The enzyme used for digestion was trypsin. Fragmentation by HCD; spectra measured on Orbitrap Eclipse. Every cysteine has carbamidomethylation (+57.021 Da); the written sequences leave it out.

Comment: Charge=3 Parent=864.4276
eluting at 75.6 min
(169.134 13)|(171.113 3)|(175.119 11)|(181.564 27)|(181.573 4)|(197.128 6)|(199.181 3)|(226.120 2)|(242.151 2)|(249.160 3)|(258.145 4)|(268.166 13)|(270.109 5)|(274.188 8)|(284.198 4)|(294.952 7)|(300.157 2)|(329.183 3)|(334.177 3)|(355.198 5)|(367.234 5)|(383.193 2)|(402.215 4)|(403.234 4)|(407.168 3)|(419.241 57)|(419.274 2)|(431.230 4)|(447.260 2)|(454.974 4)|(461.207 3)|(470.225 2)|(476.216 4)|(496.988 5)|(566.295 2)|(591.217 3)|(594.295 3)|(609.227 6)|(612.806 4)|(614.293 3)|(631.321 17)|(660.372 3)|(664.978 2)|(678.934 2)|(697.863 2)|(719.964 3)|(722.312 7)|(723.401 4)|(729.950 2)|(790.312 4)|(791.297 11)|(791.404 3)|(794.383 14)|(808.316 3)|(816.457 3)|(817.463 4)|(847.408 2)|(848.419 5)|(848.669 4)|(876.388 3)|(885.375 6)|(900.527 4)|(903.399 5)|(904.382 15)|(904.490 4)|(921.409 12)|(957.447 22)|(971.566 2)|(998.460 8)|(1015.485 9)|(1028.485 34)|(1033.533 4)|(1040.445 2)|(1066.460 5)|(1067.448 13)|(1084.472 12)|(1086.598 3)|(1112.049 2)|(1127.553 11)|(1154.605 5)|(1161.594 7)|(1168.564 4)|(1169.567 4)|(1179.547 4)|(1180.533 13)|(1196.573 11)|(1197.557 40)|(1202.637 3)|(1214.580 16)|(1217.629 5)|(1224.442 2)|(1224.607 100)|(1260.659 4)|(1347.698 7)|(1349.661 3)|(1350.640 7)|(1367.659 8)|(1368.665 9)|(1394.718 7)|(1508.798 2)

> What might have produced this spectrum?
QAPGHDSDIYLK(ac)PVAYYPDPFR 0.99

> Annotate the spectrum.
y1	175.119
y3	419.241
y5	631.321
y6	794.383
y7	957.447
y8	1028.485
y9	1127.553
y10	1224.607
y10^2+	612.806
y11	1394.718
y11^2+	697.863
b8	808.316
b9	921.409
b9^2+	461.207
b10	1084.472
b11	1197.557
b12	1367.659
y3-NH3	402.215
y5-NH3	614.293
y7-H2O^2+	470.225
b8-H2O	790.312
b8-NH3	791.297
b9-H2O	903.399
b9-NH3	904.382
b10-H2O	1066.460
b10-NH3	1067.448
b11-H2O	1179.547
b11-NH3	1180.533
b12-H2O	1349.661
b12-NH3	1350.640
a11	1169.567
internal PV-CO	169.134
internal VA	171.113
internal PV	197.128
internal APG	226.120
internal K(ac)P	268.166
internal LK(ac)	284.198
internal VAY	334.177
internal K(ac)PV	367.234
internal PGHD	407.168
internal PVAY	431.230
internal YLK(ac)	447.260
internal PVAYY	594.295
internal PGHDSD	609.227
b12 13C	1368.665

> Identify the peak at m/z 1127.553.
The peak at m/z 1127.553 is assigned to y9, which represents the last 9 residues (VAYYPDPFR), charge 1+.

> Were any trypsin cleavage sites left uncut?
There are none.